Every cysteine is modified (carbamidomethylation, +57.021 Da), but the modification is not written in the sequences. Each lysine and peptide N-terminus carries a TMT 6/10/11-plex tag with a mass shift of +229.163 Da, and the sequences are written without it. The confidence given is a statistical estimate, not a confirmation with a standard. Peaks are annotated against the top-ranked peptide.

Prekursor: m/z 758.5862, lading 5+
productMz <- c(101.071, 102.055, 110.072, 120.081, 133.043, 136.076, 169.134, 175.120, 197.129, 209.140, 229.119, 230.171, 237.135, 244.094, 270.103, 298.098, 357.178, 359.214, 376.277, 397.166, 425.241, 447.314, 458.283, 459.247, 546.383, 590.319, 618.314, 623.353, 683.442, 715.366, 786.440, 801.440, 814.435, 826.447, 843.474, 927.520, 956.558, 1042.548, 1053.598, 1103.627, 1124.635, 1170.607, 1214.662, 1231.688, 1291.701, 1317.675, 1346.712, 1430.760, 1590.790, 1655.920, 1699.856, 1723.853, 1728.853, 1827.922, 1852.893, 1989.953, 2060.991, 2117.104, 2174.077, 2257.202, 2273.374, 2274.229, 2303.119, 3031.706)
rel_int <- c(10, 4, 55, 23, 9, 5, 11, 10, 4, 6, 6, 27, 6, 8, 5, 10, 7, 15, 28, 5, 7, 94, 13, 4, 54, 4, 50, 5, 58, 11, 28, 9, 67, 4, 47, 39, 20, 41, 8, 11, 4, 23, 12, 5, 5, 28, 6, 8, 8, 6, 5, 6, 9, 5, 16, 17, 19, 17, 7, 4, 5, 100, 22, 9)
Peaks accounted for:
* 101.071 = imm. Q
* 102.055 = imm. E
* 110.072 = imm. H
* 120.081 = imm. F
* 175.120 = y1
* 230.171 = tag ion
* 459.247 = y3
* 801.440 = y6
* 1291.701 = b9
* 1723.853 = b13
* 1852.893 = b14
* 1989.953 = b15
* 2060.991 = b16
* 2174.077 = b17
* 2303.119 = b18
Hits:
1. HLNRPTLDDSSEEEHAIEITTQEITQLFHR - 90%
Monoisotopic mass: 3787.8968 Da
Matched intensity: 20%
Protein: Syntaxin-16 (STX16, O14662)
Protein positions: 106-135
Residues whose order the peaks leave open: H1-D9, S10-E13, I19-I24, T25-L27, F28-H29

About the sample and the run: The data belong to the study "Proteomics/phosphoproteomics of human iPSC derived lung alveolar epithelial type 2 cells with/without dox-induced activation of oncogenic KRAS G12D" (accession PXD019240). Material from Homo sapiens was analysed. Sample details: strain: iPSC line with NKX2-1 GFP and SFTPC tdTomato reporters; material: iPSC-derived alveolar epithelial type 2 cells; genotype: doxycycline-inducible KRAS G12D in AAVS1; extract: whole proteome; tmt mix: doxycycline vs vehicle. The sample was digested using trypsin. The peptides were measured on Q Exactive HF-X. These are deconvoluted peaks, so an ion of higher charge, the precursor included, can appear at its 1+ m/z.